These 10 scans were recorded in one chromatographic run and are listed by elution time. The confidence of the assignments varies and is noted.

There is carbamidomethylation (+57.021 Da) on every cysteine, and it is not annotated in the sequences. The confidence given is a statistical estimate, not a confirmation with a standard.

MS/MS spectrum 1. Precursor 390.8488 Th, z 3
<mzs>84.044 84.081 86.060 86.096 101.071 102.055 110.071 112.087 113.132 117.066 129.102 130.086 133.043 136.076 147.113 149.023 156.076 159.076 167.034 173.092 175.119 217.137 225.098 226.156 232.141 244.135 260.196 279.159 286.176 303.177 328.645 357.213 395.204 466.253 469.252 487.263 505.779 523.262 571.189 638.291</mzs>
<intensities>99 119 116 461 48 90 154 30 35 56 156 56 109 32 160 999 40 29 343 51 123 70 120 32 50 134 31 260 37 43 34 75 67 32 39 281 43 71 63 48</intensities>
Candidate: LSHCGEPSQR
How sure: about even, 60%
Also possible: nothing close
Observed mass: 1169.525 Da
Peaks accounted for: 84.044 E-H2O immonium; 86.096 L/I immonium; 101.071 Q immonium; 102.055 E immonium; 110.071 H immonium; 112.087 R-NH3 immonium; 133.043 C(cam) immonium; 175.119 y1; 244.135 y4^2; 303.177 y2; 469.252 y4-H2O; 487.263 y4

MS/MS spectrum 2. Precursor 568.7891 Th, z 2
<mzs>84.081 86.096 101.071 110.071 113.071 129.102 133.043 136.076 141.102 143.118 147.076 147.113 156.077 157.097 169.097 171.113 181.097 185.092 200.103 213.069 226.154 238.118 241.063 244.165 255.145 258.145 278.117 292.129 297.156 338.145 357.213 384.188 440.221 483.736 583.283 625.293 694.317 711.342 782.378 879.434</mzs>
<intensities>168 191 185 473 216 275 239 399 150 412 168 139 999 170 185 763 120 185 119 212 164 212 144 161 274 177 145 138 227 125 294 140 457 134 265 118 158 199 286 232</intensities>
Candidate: VASPAQAQEVH
How sure: almost certain, 99%
Also possible: nothing close
Modified residues: none | Observed mass: 1135.564 Da
Peaks accounted for: 101.071 Q immonium; 110.071 H immonium; 141.102 int(PA-CO); 143.118 a2; 156.077 y1; 157.097 int(SP-CO); 169.097 int(PA); 171.113 b2; 185.092 int(SP); 200.103 int(AQ); 255.145 y2; 258.145 b3; 297.156 int(PAQ); 384.188 y3; 440.221 y8^2; 483.736 y9^2; 583.283 y5; 625.293 int(PAQAQE); 694.317 y6-NH3; 711.342 y6; 782.378 y7; 879.434 y8

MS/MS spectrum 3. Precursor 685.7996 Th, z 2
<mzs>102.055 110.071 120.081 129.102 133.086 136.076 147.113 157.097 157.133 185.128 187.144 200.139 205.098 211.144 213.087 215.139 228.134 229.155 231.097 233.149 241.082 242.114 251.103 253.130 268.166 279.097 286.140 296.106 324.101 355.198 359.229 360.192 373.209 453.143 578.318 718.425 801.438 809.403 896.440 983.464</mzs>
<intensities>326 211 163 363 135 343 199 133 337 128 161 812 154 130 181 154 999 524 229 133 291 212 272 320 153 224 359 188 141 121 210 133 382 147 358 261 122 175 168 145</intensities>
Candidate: EEESSGDTEFIK
How sure: highly likely, 85%
Also possible: nothing close
Modified residues: none | Observed mass: 1369.585 Da
Peaks accounted for: 102.055 a1; 120.081 F immonium; 129.102 y1-H2O; 147.113 y1; 231.097 a2; 241.082 b2-H2O; 809.403 y7; 896.440 y8; 983.464 y9

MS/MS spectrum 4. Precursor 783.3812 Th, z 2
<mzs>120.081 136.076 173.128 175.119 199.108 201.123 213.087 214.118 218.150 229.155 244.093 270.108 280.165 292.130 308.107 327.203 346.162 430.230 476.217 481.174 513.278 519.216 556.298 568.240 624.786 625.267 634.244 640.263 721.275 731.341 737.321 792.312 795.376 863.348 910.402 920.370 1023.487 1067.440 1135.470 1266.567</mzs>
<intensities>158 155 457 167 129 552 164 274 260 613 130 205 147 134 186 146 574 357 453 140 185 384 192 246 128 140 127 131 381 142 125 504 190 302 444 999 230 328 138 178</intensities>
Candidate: SLVDQLN[+0.9840]NNHPDAK
How sure: highly likely, 90%
Also possible: nothing close
Modified residues: deamidation on N7 | Observed mass: 1564.748 Da
Peaks accounted for: 173.128 a2; 201.123 b2; 218.150 y2; 430.230 y4; 624.786 y11-H2O^2; 795.376 y7; 910.402 y8; 1023.487 y9; 1266.567 y11

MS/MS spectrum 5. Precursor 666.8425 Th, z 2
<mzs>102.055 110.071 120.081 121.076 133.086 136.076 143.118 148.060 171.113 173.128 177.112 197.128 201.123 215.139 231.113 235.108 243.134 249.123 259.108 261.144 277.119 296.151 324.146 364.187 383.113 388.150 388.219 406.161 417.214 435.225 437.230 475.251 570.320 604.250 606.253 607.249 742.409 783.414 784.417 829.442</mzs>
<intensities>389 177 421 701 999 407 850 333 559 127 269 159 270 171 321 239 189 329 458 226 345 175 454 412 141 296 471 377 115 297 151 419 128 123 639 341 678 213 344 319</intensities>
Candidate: GIADFSPAVSPSGK
How sure: highly likely, 90%
Also possible: nothing close
Modified residues: none | Observed mass: 1331.670 Da
Peaks accounted for: 120.081 F immonium; 143.118 a2; 171.113 b2; 388.219 y4; 475.251 y5; 742.409 y8; 829.442 y9

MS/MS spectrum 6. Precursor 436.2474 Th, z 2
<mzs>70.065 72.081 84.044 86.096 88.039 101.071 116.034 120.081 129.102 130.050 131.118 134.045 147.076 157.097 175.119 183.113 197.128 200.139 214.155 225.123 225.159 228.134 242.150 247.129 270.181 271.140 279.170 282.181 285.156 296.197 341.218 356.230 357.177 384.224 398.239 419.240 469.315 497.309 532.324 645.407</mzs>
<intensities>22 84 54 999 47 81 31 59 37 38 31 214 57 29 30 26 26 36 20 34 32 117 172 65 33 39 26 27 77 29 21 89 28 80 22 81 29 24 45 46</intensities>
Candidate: GGIGVIQID
How sure: almost certain, 99%
Also possible: nothing close
Modified residues: none | Observed mass: 870.480 Da
Peaks accounted for: 72.081 V immonium; 84.044 Q-NH3 immonium; 86.096 L/I immonium; 88.039 D immonium; 101.071 Q immonium; 116.034 y1-H2O; 129.102 int(GV-CO); 134.045 y1; 157.097 int(GV); 200.139 a3; 214.155 int(IQ-CO); 228.134 b3; 242.150 int(IQ); 247.129 y2; 270.181 int(IGV); 285.156 b4; 341.218 int(VIQ); 356.230 a5; 357.177 y3-H2O; 384.224 b5; 398.239 int(GVIQ); 469.315 a6; 497.309 b6

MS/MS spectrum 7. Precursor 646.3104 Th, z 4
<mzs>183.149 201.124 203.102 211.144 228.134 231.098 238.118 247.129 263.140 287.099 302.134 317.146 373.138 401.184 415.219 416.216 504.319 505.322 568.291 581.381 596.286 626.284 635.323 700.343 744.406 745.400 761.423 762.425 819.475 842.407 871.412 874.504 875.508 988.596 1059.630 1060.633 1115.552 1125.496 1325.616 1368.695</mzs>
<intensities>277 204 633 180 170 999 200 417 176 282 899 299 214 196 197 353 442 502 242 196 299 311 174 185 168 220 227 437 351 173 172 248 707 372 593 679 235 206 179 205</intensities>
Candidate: TSQVTVTFHNPGVQEDPACGPLLD
How sure: highly likely, 90%
Also possible: nothing close
Modified residues: only the fixed ones | Observed mass: 2581.212 Da
Peaks accounted for: 247.129 y2; 317.146 b3; 416.216 b4; 635.323 b12^2; 842.407 y8; 1115.552 b10; 1368.695 b13

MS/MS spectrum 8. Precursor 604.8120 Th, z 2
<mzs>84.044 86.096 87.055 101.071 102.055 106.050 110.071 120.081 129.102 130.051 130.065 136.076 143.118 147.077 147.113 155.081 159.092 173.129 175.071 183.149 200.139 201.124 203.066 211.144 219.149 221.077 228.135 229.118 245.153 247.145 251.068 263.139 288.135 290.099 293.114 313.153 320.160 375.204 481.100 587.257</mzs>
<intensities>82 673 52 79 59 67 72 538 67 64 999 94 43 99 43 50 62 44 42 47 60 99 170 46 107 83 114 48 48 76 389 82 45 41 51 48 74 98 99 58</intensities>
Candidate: FVQGLGSVLSDS
How sure: about even, 55%
Also possible: nothing close
Observed mass: 1207.609 Da
Peaks accounted for: 84.044 Q-NH3 immonium; 86.096 L/I immonium; 101.071 Q immonium; 106.050 y1; 120.081 F immonium; 203.066 y2-H2O; 219.149 a2; 221.077 y2; 228.135 int(GLG); 247.145 b2; 290.099 y3-H2O; 375.204 b3

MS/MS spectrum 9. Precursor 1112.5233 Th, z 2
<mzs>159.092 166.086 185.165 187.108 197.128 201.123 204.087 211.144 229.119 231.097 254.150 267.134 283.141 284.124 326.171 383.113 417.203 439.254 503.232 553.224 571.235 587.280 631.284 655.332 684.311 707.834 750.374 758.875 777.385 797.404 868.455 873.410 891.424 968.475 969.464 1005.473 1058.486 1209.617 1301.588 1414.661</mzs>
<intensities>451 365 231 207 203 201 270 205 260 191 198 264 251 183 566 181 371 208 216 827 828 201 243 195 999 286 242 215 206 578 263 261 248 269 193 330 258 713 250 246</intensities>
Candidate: AMATQQLENADQLIDSVETF
How sure: highly likely, 90%
Also possible: nothing close
Modified residues: none | Observed mass: 2223.032 Da
Peaks accounted for: 166.086 y1; 267.134 y2; 503.232 b5; 631.284 b6; 873.410 b8; 1058.486 b10; 1301.588 b12; 1414.661 b13

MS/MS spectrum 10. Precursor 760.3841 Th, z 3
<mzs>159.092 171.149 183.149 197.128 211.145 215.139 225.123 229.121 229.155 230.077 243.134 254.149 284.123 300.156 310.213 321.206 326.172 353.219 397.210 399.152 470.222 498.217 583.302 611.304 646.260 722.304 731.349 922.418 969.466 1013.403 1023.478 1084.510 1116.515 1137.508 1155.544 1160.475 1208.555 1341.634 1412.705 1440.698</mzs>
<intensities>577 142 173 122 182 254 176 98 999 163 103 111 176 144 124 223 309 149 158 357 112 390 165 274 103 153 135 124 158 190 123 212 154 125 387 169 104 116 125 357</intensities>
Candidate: RCEEAIPLDAWVPADDVLPL
How sure: highly likely, 90%
Also possible: nothing close
Modified residues: only the fixed ones | Observed mass: 2278.130 Da
Peaks accounted for: 159.092 W immonium; 211.145 y2-H2O; 229.155 y2; 284.123 int(PAD); 300.156 int(LDA); 310.213 int(VLP); 326.172 int(PLD); 397.210 int(PLDA); 399.152 int(PADD); 498.217 int(PADDV); 611.304 int(PADDVL); 646.260 b5; 969.466 b8; 1084.510 b9; 1155.544 b10; 1341.634 b11; 1412.705 a12; 1440.698 b12

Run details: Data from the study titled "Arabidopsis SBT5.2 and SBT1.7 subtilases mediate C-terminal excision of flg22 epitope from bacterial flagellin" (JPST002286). Experimental condition: organism: Arabidopsis thaliana; strain: Columbia; material: leaf apoplastic fluid; genotype: wild type; extract: Lys-C/trypsin digest. Proteins were digested with trypsin. Acquired on Q Exactive with HCD.